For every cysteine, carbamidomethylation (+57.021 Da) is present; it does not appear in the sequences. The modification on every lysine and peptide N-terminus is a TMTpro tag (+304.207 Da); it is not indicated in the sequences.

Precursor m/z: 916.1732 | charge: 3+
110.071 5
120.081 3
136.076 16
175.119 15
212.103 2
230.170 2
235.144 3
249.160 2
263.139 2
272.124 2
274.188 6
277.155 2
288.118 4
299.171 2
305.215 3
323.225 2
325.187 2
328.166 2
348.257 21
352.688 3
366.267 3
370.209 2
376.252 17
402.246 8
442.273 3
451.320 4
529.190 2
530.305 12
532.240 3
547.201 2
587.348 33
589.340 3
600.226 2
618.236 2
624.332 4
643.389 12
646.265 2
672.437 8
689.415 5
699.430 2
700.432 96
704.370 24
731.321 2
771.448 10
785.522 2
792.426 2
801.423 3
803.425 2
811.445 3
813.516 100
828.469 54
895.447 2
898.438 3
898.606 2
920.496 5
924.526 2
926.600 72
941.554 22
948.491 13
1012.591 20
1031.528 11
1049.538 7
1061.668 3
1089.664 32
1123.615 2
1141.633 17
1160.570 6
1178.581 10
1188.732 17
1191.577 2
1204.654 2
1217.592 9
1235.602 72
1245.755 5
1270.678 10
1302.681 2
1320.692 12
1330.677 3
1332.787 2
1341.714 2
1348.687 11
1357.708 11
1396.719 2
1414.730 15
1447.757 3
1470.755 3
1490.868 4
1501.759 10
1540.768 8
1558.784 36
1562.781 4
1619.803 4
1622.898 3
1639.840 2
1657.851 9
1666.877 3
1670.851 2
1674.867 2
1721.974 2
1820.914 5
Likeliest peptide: APNILLYVGSGSEEALGQLQQVR - 99%
Modifications: only the fixed ones | Elemental formula: C115[13C]7H201N31[15N]2O38 | Theoretical neutral mass: 2745.4986 Da | Intensity explained: 71% | From protein: Holocarboxylase synthetase (Hlcs, D4AA38) | Observed mass: 2745.498 Da | Order not fixed by the main ion series: P2-N3
Assignments: [(175.119, "y_1+"), (274.188, "y_2+"), (402.246, "y_3+"), (530.305, "y_4+"), (643.389, "y_5+"), (771.448, "y_6+"), (828.469, "y_7+"), (941.554, "y_8+"), (1012.591, "y_9+"), (1141.633, "y_10+"), (1270.678, "y_11+"), (1357.708, "y_12+"), (1414.730, "y_13+"), (1501.759, "y_14+"), (1558.784, "y_15+"), (1657.851, "y_16+"), (1820.914, "y_17+"), (376.252, "b_1+"), (587.348, "b_3+"), (700.432, "b_4+"), (813.516, "b_5+"), (926.600, "b_6+"), (1089.664, "b_7+"), (1188.732, "b_8+"), (1245.755, "b_9+"), (1332.787, "b_10+"), (811.445, "y_7-NH3+"), (924.526, "y_8-NH3+"), (1123.615, "y_10-H2O+"), (1396.719, "y_13-H2O+"), (1540.768, "y_15-H2O+"), (1639.840, "y_16-H2O+"), (348.257, "a_1+"), (672.437, "a_4+"), (785.522, "a_5+"), (898.606, "a_6+"), (1061.668, "a_7+"), (212.103, "PN internal"), (235.144, "YV-CO internal"), (249.160, "LY-CO internal"), (263.139, "YV internal"), (277.155, "LY internal"), (299.171, "LGQ internal"), (325.187, "PNI internal"), (370.209, "QLQ internal"), (136.076, "imm(Y)"), (305.215, "cleaved tag")]

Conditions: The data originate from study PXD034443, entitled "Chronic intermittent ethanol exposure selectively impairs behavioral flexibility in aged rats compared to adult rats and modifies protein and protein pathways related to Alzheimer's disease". The material is from Rattus norvegicus. Sample details: material: hippocampus; time: aged (70 weeks old at start); tmt mix: ethanol gavage and water gavage rats; fraction: 10. The proteins underwent trypsin digestion. Acquisition was done on Q Exactive HF.